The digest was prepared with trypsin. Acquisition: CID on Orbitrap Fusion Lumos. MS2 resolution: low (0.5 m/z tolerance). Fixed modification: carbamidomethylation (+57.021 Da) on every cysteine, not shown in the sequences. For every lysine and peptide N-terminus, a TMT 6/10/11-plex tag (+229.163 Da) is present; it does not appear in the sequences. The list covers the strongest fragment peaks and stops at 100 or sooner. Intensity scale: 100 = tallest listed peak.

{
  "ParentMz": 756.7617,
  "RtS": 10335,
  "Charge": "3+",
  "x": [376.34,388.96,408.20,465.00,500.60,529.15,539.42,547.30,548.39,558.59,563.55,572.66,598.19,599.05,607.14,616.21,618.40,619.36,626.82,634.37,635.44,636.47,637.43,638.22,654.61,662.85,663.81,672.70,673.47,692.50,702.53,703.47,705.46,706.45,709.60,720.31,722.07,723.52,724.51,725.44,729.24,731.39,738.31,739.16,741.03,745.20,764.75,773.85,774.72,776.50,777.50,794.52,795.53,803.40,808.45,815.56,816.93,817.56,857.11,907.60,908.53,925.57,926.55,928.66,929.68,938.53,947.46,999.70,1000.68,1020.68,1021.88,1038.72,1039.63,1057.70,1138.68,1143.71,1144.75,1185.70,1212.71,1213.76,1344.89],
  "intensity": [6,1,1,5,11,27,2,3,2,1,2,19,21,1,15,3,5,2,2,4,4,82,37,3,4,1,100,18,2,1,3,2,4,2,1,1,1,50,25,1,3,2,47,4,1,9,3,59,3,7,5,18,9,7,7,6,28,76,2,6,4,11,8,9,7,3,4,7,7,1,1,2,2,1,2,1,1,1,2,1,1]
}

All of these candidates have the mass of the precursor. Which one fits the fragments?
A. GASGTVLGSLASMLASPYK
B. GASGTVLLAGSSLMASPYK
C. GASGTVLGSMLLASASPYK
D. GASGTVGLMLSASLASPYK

B, i.e. GASGTVLLAGSSLMASPYK. The counts of b and y ions that match are 12 for A, 16 for B, 7 for C and 7 for D.

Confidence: 99%
Explained peaks:
m/z 376.34: y1
m/z 539.42: y2
m/z 636.47: y3
m/z 723.52: y4
m/z 794.52: y5
m/z 925.57: y6
m/z 702.53: b6
m/z 815.56: b7
m/z 928.66: b8
m/z 999.70: b9
m/z 500.60: b9(2+)
m/z 529.15: b10(2+)
m/z 1143.71: b11
m/z 572.66: b11(2+)
m/z 672.70: b13(2+)
m/z 738.31: b14(2+)
m/z 773.85: b15(2+)
m/z 816.93: b16(2+)
m/z 618.40: y3-18
m/z 705.46: y4-18
m/z 776.50: y5-18
m/z 907.60: y6-18
m/z 607.14: y9(2+) or b12-18(2+)
m/z 619.36: y3-18 isotope
m/z 637.43: y3 isotope
m/z 706.45: y4-18 isotope
m/z 724.51: y4 isotope
m/z 795.53: y5 isotope
m/z 926.55: y6 isotope
m/z 929.68: b8 isotope